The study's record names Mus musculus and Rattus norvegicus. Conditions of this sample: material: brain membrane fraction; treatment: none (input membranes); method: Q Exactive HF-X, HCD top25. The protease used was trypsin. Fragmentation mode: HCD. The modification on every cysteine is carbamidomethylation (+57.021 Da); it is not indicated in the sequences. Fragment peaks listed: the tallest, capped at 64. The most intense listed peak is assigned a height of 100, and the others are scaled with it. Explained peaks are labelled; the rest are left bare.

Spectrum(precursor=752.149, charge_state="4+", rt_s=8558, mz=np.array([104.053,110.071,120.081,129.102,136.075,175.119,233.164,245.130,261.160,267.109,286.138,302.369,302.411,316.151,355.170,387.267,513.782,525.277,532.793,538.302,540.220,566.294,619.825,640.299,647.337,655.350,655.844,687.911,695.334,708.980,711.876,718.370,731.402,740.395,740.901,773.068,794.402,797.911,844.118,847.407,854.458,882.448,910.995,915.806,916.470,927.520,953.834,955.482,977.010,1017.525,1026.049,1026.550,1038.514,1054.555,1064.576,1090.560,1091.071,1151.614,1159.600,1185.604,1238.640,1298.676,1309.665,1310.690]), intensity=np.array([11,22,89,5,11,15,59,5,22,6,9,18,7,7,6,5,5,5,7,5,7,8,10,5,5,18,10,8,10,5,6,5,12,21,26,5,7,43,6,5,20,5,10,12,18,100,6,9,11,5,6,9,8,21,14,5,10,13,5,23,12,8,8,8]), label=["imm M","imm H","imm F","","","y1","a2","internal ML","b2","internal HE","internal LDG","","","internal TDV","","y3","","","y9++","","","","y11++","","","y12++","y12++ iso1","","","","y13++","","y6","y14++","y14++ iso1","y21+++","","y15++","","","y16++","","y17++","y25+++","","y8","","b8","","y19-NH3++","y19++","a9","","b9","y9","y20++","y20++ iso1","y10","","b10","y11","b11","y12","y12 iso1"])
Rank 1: FLTDVLHEVMLLDGLASSHPVSQEVLR
Reliability: 99%
Mods: none
Elemental formula: C134H217N35O41S
Theoretical neutral mass: 3004.5692 Da
Share of listed intensity explained: 79%
Order not shown by the fragments: F1-L2, T3-L6, P20-V21, S22-E24, V25-L26